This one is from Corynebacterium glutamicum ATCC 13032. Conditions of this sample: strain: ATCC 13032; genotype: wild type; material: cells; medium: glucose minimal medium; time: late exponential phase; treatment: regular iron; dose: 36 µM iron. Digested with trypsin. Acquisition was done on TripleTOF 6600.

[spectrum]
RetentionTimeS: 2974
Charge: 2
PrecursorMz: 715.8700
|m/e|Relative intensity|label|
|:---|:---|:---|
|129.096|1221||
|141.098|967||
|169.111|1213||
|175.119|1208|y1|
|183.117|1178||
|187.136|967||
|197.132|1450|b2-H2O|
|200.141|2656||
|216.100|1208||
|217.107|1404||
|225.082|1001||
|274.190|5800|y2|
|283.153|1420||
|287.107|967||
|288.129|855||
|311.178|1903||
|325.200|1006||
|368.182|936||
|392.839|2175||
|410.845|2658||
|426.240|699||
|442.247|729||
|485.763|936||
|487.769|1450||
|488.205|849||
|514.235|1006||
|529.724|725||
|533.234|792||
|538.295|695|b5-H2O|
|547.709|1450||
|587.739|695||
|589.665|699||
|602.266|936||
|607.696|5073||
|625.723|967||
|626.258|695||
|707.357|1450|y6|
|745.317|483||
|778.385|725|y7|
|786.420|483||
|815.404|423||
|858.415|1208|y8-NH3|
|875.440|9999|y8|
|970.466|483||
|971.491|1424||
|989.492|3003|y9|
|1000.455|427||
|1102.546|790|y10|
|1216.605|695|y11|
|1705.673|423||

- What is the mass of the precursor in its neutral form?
  M = (m/z − 1.00728) × 2 = 1429.725 Da.

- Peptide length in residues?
  Residue count: 13.

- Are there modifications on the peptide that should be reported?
  Nope.

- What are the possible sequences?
  LTNINPAFGNDVR
Estimated confidence: 99%